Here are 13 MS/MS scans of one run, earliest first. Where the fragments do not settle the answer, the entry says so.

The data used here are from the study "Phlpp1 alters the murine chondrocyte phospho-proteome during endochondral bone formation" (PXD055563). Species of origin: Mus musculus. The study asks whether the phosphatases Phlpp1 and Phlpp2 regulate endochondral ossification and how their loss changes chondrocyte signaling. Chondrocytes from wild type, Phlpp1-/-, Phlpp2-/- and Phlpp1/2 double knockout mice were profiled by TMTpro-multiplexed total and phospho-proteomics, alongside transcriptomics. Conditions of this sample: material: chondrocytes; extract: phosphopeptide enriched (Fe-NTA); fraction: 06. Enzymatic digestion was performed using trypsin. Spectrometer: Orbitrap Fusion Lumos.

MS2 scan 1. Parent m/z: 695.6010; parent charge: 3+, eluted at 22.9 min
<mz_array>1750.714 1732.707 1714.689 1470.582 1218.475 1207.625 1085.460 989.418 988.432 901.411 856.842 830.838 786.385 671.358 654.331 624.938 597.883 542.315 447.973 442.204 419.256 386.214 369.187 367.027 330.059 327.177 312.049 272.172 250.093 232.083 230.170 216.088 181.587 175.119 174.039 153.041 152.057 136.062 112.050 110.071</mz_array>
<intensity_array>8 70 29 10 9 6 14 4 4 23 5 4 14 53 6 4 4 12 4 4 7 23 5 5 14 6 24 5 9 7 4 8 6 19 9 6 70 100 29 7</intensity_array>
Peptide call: [TMTpro]-NS[Phospho]NSDS[Phospho]DDDERPNR
Probability: 65%
Other candidates: [TMTpro]-NSNS[Phospho]DS[Phospho]DDDERPNR (25%); [TMTpro]-NS[Phospho]NS[Phospho]DSDDDERPNR (10%)
The fragments leave the site open.
Species: Mus musculus
Marked peaks (best match):
175.119	y1
327.177	y5-H2O^2
369.187	y3-NH3
386.214	y3
419.256	b1
442.204	y7-H2O^2
542.315	y4
654.331	y5-NH3
671.358	y5
786.385	y6
901.411	y7
1085.460	y9-H3PO4

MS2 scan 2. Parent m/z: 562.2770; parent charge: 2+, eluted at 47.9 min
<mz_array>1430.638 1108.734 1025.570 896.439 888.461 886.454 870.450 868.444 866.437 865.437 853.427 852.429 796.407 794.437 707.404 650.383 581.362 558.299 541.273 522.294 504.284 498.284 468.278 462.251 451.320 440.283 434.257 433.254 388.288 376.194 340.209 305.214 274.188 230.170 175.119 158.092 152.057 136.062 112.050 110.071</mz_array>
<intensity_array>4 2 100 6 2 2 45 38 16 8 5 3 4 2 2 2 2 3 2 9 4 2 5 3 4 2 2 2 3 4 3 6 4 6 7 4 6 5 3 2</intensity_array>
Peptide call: [TMTpro]-YLS[Phospho]GSGR
Probability: 90%
Explained intensity: 11% | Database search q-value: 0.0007 | Species: Mus musculus
Marked peaks:
158.092	y1-NH3
175.119	y1
305.214	tag ion
376.194	y4
440.283	a1
468.278	b1
558.299	y6-H3PO4
581.362	b2
650.383	b3-H3PO4
707.404	b4-H3PO4
794.437	b5-H3PO4

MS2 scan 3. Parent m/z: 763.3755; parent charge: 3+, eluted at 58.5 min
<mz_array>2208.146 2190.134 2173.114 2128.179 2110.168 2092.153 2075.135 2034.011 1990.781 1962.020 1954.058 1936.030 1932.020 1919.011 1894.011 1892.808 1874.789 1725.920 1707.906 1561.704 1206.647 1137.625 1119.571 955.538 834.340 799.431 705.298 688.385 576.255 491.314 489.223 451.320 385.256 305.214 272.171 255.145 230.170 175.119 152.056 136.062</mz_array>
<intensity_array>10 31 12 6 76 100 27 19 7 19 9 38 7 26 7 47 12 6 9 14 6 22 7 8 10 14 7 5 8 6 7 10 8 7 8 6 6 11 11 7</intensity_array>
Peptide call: [TMTpro]-AERS[Phospho]RS[Phospho]PLQPTSEIPR
Probability: 90%
Explained intensity: 14% | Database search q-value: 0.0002 | Species: Mus musculus
Marked peaks:
175.119	y1
255.145	y2-NH3
272.171	y2
305.214	tag ion
385.256	y3
576.255	b6^2
799.431	y7
1137.625	y10
1206.647	y11-H3PO4

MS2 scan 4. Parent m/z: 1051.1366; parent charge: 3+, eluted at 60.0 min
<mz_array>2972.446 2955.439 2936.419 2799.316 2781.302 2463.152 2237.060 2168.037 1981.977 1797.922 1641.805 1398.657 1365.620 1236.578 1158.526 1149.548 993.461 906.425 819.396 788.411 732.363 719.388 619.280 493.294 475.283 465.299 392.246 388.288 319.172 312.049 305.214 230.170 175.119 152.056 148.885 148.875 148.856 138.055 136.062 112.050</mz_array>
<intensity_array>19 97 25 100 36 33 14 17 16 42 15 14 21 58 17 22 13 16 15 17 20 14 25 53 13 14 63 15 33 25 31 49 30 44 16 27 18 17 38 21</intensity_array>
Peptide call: [TMTpro]-STPES[Phospho]GES[Phospho]DK[TMTpro]ESVGSSSLGNEGSR
Probability: 99%
Explained intensity: 45% | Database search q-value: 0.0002 | Species: Mus musculus
Marked peaks:
175.119	y1
305.214	tag ion
319.172	y3
392.246	b1
465.299	a2
475.283	b2-H2O
493.294	b2
619.280	y6
719.388	b4
732.363	y7
788.411	b5-H3PO4
819.396	y8
906.425	y9
993.461	y10
1149.548	y12
1236.578	y13
1365.620	y14
1797.922	y15
1981.977	y17-H3PO4
2168.037	y19-H3PO4

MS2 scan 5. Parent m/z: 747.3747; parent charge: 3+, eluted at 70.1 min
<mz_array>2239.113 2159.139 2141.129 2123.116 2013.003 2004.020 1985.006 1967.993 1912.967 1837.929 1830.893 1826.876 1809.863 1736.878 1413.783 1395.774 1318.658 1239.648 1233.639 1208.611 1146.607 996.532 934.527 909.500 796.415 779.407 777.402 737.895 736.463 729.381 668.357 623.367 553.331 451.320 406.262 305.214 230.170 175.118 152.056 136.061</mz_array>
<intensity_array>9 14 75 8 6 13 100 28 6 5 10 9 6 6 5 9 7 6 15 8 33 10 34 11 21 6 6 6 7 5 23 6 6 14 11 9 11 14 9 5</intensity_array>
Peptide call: [TMTpro]-TFDQLSPDES[Phospho]K[TMTpro]ER
Probability: 99%
Explained intensity: 36% | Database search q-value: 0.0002 | Species: Mus musculus
Marked peaks:
175.118	y1
305.214	tag ion
406.262	b1
553.331	b2
668.357	b3
736.463	y3
737.895	y10-H3PO4^2
796.415	b4
909.500	b5
934.527	y5-H3PO4
996.532	b6
1146.607	y7-H3PO4
1208.611	b8
1233.639	y8-H3PO4
1736.878	y12-H3PO4

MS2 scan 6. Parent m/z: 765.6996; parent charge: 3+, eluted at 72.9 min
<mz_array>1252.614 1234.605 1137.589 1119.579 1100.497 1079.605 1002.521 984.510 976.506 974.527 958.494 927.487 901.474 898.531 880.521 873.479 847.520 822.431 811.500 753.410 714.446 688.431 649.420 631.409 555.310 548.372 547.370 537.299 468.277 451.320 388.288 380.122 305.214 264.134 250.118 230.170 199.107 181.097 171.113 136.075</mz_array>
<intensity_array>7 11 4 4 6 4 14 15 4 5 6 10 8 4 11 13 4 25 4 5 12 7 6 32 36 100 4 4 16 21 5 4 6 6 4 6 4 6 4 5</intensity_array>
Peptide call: [TMTpro]-YSPTS[Phospho]PTYS[Phospho]PTTPK[TMTpro]
Probability: 80%
Other candidates: [TMTpro]-YSPTS[Phospho]PT[Phospho]YSPTTPK[TMTpro] (5%)
The fragments leave the site open.
Species: Mus musculus
Marked peaks (best match):
136.075	imm(Y)
171.113	internal-PT-CO
181.097	internal-PT-H2O
199.107	internal-PT
305.214	tag ion
451.320	y1
468.277	b1
537.299	b2-H2O
548.372	y2
555.310	b2
631.409	y3-H2O
649.420	y3
753.410	b4
822.431	b5-H3PO4
847.520	y5
1079.605	y7-H3PO4
1100.497	b7-H2O

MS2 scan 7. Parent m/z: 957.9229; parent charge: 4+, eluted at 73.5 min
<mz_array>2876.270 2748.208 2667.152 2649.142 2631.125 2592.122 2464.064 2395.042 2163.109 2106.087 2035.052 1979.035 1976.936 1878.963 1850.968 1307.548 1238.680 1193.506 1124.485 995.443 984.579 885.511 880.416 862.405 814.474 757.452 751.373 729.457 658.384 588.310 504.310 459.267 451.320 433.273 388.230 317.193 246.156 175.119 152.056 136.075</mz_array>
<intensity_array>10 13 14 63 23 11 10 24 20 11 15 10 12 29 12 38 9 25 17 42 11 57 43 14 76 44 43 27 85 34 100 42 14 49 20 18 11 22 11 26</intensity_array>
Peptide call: [TMTpro]-QAPGVGAVGGAS[Phospho]PEREEVGAGYNS[Phospho]EDEYEAAAAR
Probability: 99%
Explained intensity: 83% | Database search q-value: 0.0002 | Species: Mus musculus
Marked peaks:
136.075	imm(Y)
175.119	y1
246.156	y2
317.193	y3
388.230	y4
433.273	b1
459.267	y5
504.310	b2
588.310	y6
658.384	b4
729.457	a5
751.373	y7
757.452	b5
814.474	b6
862.405	y8-H2O
880.416	y8
885.511	b7
984.579	b8
995.443	y9
1124.485	y10
1193.506	y11-H3PO4
1238.680	b12-H3PO4
1307.548	y12-H3PO4
1878.963	b17-H3PO4
1976.936	b17
2035.052	b19-H3PO4
2106.087	b20-H3PO4
2163.109	b21-H3PO4
2395.042	y22-H3PO4

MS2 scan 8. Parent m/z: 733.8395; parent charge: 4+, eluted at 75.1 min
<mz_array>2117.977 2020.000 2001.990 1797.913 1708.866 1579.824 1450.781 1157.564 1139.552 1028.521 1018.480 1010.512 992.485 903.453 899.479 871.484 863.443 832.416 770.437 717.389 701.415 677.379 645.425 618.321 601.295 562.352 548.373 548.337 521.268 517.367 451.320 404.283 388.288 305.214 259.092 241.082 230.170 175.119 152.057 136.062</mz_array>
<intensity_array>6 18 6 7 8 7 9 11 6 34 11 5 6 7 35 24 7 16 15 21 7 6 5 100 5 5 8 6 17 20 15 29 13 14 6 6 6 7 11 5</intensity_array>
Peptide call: [TMTpro]-VLS[Phospho]DS[Phospho]EEEEK[TMTpro]DADVPGTSTR
Probability: 99%
Explained intensity: 57% | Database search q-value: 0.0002 | Species: Mus musculus
Marked peaks:
175.119	y1
241.082	internal-EE-H2O
259.092	internal-EE
305.214	tag ion
404.283	b1
517.367	b2
521.268	y5
548.337	internal-K[TMTpro]D
562.352	internal-EK[TMTpro]
601.295	y6-NH3
618.321	y6
677.379	internal-EK[TMTpro]D
701.415	b4-H3PO4
717.389	y7
832.416	y8
903.453	y9
1018.480	y10
1450.781	y11
1579.824	y12
1708.866	y13
2117.977	b13-H3PO4

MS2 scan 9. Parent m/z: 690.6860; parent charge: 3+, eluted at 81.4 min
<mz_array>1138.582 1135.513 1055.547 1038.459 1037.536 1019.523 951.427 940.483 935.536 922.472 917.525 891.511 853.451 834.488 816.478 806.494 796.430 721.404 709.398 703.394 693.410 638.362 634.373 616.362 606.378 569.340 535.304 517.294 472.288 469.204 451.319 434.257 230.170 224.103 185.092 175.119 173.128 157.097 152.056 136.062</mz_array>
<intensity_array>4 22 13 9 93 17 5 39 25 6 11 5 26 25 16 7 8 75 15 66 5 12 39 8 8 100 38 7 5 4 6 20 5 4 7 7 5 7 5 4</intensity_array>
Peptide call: [TMTpro]-ETVSLTPSGSAS[Phospho]PPSLR
Probability: 98%
Explained intensity: 90% | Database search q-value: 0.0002 | Species: Mus musculus
Marked peaks:
157.097	internal-PS-CO
175.119	y1
185.092	internal-PS
434.257	b1
472.288	y4
517.294	b2-H2O
535.304	b2
569.340	y5
606.378	a3
616.362	b3-H2O
634.373	b3
638.362	y6-H3PO4
693.410	a4
703.394	b4-H2O
709.398	y7-H3PO4
721.404	b4
796.430	y8-H3PO4
806.494	a5
816.478	b5-H2O
834.488	b5
853.451	y9-H3PO4
917.525	b6-H2O
935.536	b6
940.483	y10-H3PO4
951.427	y9
1037.536	y11-H3PO4
1038.459	y10
1135.513	y11
1138.582	y12-H3PO4

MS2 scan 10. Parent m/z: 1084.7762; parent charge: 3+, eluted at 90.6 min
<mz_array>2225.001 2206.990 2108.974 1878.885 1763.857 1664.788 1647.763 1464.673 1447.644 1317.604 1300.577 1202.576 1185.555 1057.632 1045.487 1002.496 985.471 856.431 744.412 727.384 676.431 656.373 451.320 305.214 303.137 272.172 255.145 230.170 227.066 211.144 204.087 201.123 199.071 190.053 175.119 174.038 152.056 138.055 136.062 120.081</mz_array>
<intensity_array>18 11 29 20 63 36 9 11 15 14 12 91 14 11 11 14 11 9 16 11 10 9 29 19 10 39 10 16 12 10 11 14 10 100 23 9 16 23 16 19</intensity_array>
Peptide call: [Acetyl]-M[Oxidation]LS[Phospho]QDSNDDTEDVSLFDAEEETTNRPR
Probability: 50%
Other candidates: [Acetyl]-M[Oxidation]LSQDS[Phospho]NDDTEDVSLFDAEEETTNRPR (40%); [Acetyl]-M[Oxidation]LSQDSNDDT[Phospho]EDVSLFDAEEETTNRPR (5%)
The fragments leave the site open.
Species: Mus musculus
Marked peaks (best match):
120.081	imm(F)
175.119	y1
190.053	b1
201.123	internal-SL
255.145	y2-NH3
272.172	y2
303.137	b2
727.384	y6-NH3
744.412	y6
856.431	y7-NH3
985.471	y8-NH3
1002.496	y8
1185.555	y10-NH3
1202.576	y10
1300.577	y11-NH3
1317.604	y11
1447.644	y12-NH3
1464.673	y12
1647.763	y14-NH3
1664.788	y14
1763.857	y15
1878.885	y16
2108.974	y18
2206.990	y19-NH3

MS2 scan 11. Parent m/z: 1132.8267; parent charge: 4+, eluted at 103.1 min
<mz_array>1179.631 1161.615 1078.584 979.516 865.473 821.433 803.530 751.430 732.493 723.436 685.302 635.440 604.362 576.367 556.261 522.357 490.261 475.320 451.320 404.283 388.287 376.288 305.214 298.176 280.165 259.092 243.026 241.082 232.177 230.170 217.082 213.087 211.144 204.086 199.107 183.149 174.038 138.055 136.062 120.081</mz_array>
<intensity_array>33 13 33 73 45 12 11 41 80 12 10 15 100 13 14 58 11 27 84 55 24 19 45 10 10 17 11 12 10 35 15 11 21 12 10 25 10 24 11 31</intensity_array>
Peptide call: [TMTpro]-VAEFNNVTPLSEEEVTSVK[TMTpro]DM[Oxidation]S[Phospho]PSAETEAPLAK[TMTpro]
Probability: 35%
Other candidates: [TMTpro]-VAEFNNVTPLSEEEVTSVK[TMTpro]DM[Oxidation]SPSAET[Phospho]EAPLAK[TMTpro] (20%); [TMTpro]-VAEFNNVTPLSEEEVTSVK[TMTpro]DM[Oxidation]SPS[Phospho]AETEAPLAK[TMTpro] (10%); [TMTpro]-VAEFNNVTPLS[Phospho]EEEVTSVK[TMTpro]DM[Oxidation]SPSAETEAPLAK[TMTpro] (10%)
The fragments leave the site open.
Marked peaks (best match):
120.081	imm(F)
183.149	internal-PL-CO
199.107	internal-TP
211.144	internal-PL
217.082	internal-SE
241.082	internal-EE-H2O
259.092	internal-EE
280.165	internal-VTP-H2O
298.176	internal-VTP
305.214	tag ion
376.288	a1
404.283	b1
451.320	y1
475.320	b2
522.357	y2
556.261	internal-PLSEE
576.367	a3
604.362	b3
635.440	y3
685.302	internal-PLSEEE
723.436	a4
732.493	y4
751.430	b4
803.530	y5
865.473	b5
979.516	b6
1078.584	b7
1161.615	b8-H2O
1179.631	b8

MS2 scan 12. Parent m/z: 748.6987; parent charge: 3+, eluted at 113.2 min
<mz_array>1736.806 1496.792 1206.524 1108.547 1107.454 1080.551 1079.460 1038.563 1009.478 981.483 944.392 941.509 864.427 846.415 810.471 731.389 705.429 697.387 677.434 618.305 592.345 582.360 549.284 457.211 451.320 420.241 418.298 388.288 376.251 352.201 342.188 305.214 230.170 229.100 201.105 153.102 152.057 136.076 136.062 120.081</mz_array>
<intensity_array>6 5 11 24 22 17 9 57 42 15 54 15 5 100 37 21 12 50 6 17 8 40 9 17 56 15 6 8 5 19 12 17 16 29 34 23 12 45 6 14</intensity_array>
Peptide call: [TMTpro]-DES[Phospho]IDYVPMLDMK[TMTpro]
Probability: 99%
Explained intensity: 79% | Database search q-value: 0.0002 | Species: Mus musculus
Marked peaks:
136.076	imm(Y)
201.105	internal-PM-CO
229.100	internal-PM
305.214	tag ion
420.241	b1
451.320	y1
457.211	internal-PMLD
549.284	b2
582.360	y2
618.305	b3-H3PO4
697.387	y3
731.389	b4-H3PO4
810.471	y4
846.415	b5-H3PO4
941.509	y5
944.392	b5
1009.478	b6-H3PO4
1038.563	y6
1079.460	a6
1107.454	b6
1108.547	b7-H3PO4
1206.524	b7

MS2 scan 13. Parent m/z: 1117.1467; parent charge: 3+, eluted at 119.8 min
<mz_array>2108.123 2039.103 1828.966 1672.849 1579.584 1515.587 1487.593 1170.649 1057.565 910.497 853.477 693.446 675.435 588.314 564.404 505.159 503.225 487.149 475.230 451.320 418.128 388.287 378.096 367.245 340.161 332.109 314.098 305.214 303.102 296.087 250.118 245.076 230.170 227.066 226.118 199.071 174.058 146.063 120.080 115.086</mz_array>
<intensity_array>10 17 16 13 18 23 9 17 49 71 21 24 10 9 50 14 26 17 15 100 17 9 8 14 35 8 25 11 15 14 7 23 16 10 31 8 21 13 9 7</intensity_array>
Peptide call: [Acetyl]-MEDSMDM[Oxidation]DMS[Phospho]PLRPQNYLFGC[Carbamidomethyl]ELK[TMTpro]
Probability: 45%
Other candidates: [Acetyl]-MEDSMDMDM[Oxidation]S[Phospho]PLRPQNYLFGC[Carbamidomethyl]ELK[TMTpro] (35%); [Acetyl]-MEDSM[Oxidation]DMDMS[Phospho]PLRPQNYLFGC[Carbamidomethyl]ELK[TMTpro] (15%)
The fragments leave the site open.
Species: Mus musculus
Marked peaks (best match):
120.080	imm(F)
146.063	a1
174.058	b1
226.118	internal-PQ
227.066	internal-ED-H2O
245.076	internal-ED
303.102	b2
305.214	tag ion
314.098	internal-EDS-H2O
332.109	internal-EDS
340.161	internal-PQN
367.245	internal-PLR
378.096	internal-DM[Oxidation]D
418.128	b3
451.320	y1
487.149	b4-H2O
503.225	internal-PQNY
505.159	b4
564.404	y2
675.435	y3-H2O
693.446	y3
853.477	y4
910.497	y5
1057.565	y6
1170.649	y7
1579.584	b13-H3PO4
1828.966	y12
2039.103	y14
2108.123	y15-H3PO4